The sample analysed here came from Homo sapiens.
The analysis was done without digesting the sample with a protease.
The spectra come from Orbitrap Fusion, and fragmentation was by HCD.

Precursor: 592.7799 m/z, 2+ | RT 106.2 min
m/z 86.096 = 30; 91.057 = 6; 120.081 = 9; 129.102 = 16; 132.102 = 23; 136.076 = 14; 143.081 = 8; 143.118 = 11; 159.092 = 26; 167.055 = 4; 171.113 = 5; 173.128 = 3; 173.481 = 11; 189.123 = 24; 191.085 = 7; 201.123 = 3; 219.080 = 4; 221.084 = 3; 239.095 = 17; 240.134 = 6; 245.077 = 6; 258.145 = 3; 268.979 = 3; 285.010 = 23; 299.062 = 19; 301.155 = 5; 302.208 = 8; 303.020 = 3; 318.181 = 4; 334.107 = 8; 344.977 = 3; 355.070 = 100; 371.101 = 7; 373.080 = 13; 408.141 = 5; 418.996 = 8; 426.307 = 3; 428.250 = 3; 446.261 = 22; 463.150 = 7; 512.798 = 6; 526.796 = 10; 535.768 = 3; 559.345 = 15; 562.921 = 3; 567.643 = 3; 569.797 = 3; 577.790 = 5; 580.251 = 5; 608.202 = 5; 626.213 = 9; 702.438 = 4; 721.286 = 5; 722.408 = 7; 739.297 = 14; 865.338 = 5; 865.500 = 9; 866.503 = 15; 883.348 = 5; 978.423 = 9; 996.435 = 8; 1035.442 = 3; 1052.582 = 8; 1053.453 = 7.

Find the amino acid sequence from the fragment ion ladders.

Precursor record: m/z 592.7799 | charge 2+ | neutral mass 1183.545 Da.

The y ions, taken from the C-terminus, build up from water plus a proton (19.018):
y1 132.102: +113.084 = L/I
y2 189.123: +57.021 = G
y3 302.208: +113.085 = L/I
y5 446.261: +144.053 = maybe G + S; order not shown
y6 559.345: +113.084 = L/I
y7 722.408: +163.063 = Y
Between the last y ion and the whole peptide (MH+): 462.14 = a gap, left open

b ions, from the N-terminus, starting at a proton (1.007):
b2 219.080: +218.073 = maybe A + M(+15.99), or M + S; order not shown
b3 334.107: +115.027 = D
b4 463.150: +129.043 = E
b5 626.213: +163.063 = Y
b6 739.297: +113.084 = L/I
b8 883.348: +144.051 = maybe G + S; order not shown
b9 996.435: +113.087 = L/I
b10 1053.453: +57.018 = G
MH+ - H2O - last b ion: 113.09 = L/I

The steps fix {218.073}DEYL{144.051}LGL, where a mass stands for residues that they leave open. L is written for L/I.

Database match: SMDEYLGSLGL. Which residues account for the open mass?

The gap of 218.073 is SM, calculated 218.073.
The gap of 144.051 is GS, calculated 144.053.
The peptide's calculated mass is 1183.543 Da.

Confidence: secure
Peaks accounted for:
86.096 → immonium L/I
132.102 → y1
136.076 → immonium Y
171.113 → y2-H2O
189.123 → y2
191.085 → a2
219.080 → b2
240.134 → int. LGS-H2O
258.145 → int. LGS
302.208 → y3
334.107 → b3
408.141 → int. DEY
428.250 → y5-H2O
446.261 → y5
463.150 → b4
559.345 → y6
608.202 → b5-H2O
626.213 → b5
721.286 → b6-H2O
722.408 → y7
739.297 → b6
865.338 → b8-H2O
883.348 → b8
978.423 → b9-H2O
996.435 → b9
1035.442 → b10-H2O
1053.453 → b10